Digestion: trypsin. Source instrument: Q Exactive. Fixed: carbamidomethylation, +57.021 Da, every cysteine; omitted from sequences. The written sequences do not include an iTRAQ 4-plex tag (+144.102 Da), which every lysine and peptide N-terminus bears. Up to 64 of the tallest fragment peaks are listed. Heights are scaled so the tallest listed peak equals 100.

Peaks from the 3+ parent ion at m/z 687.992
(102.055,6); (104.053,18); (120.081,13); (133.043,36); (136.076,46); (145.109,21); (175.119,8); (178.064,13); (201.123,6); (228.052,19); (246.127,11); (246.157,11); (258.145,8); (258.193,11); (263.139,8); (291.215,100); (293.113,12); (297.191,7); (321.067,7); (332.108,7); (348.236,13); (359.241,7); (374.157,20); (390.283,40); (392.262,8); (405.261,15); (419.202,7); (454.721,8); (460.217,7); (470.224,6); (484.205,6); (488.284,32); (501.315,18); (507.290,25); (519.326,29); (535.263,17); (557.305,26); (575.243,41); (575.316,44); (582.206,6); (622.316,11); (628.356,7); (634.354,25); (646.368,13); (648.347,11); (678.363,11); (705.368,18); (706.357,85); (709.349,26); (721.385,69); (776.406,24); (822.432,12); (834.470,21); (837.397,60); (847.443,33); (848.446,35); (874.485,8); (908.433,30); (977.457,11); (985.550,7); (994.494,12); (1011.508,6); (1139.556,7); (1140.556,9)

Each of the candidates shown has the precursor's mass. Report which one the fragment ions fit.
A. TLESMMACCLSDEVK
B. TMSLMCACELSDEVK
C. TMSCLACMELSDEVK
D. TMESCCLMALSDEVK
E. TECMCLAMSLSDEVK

Choice A, TLESMMACCLSDEVK.

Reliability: almost certain
Assignments:
  102.055 imm(E)
  104.053 imm(M)
  133.043 imm(C(cam))
  145.109 cleaved tag
  201.123 int LS
  246.157 b1
  291.215 y1
  321.067 int CC
  332.108 int SDE
  359.241 b2
  390.283 y2
  488.284 b3
  501.315 y3-H2O
  519.326 y3
  557.305 b4-H2O
  575.316 b4
  634.354 y4
  678.363 a5
  706.357 b5
  721.385 y5
  834.470 y6
  837.397 b6
  908.433 b7
  994.494 y7